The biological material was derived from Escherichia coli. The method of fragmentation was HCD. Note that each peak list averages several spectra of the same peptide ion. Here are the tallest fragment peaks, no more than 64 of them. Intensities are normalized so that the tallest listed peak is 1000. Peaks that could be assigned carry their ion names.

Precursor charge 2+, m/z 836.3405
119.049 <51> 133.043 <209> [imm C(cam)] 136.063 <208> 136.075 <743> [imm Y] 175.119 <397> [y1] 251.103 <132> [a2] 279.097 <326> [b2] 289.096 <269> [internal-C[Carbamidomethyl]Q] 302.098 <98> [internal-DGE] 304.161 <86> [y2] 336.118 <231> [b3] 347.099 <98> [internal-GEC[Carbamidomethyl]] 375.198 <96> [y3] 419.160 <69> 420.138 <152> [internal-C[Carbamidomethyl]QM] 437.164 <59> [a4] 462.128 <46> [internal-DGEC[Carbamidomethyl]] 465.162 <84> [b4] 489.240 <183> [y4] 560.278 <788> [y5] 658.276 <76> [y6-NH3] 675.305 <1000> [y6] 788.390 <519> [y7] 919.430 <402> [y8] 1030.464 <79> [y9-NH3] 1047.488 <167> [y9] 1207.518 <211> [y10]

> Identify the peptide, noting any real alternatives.
#1 YDGEC[Carbamidomethyl]QMIN[Deamidated]ANAER (98%)

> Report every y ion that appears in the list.
y1, y2, y3, y4, y5, y6, y7, y8, y9 and y10.